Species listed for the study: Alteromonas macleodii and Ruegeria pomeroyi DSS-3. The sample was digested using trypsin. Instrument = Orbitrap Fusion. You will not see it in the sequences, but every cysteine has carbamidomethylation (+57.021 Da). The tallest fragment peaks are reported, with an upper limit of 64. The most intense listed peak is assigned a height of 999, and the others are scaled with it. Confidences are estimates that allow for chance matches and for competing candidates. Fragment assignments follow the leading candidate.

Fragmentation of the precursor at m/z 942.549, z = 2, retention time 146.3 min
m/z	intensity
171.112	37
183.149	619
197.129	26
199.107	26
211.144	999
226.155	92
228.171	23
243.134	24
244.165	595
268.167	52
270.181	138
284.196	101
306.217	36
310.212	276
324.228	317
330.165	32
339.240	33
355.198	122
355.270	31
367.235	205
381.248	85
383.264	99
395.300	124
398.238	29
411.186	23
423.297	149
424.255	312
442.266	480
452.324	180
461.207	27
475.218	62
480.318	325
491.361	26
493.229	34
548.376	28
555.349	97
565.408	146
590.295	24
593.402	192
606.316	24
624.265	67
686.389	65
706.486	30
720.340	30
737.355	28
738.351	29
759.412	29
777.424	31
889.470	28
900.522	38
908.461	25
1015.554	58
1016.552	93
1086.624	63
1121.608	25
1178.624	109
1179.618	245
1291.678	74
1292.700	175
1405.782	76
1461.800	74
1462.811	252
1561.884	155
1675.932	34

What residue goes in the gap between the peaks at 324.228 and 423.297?
Measured gap 99.069 versus residue mass 99.068: a match to valine (V).

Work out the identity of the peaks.
171.112: internal GL
183.149: a2
199.107: internal PT
211.144: b2
226.155: y2-18
244.165: y2
270.181: internal IVG
284.196: internal GLI
306.217: b3-18
310.212: internal PIV
324.228: b3
330.165: internal DTI
367.235: internal PIVG
383.264: internal IVGL
395.300: a4
423.297: b4
424.255: y4-18
442.266: y4
452.324: a5
461.207: internal DTIM
480.318: b5
493.229: internal IYDT
555.349: y5
565.408: a6
593.402: b6
686.389: y6
706.486: b7
900.522: y8
1015.554: y9
1461.800: y13

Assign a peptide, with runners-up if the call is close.
1. LPIVGLIYDTIMIPTPK (almost certain)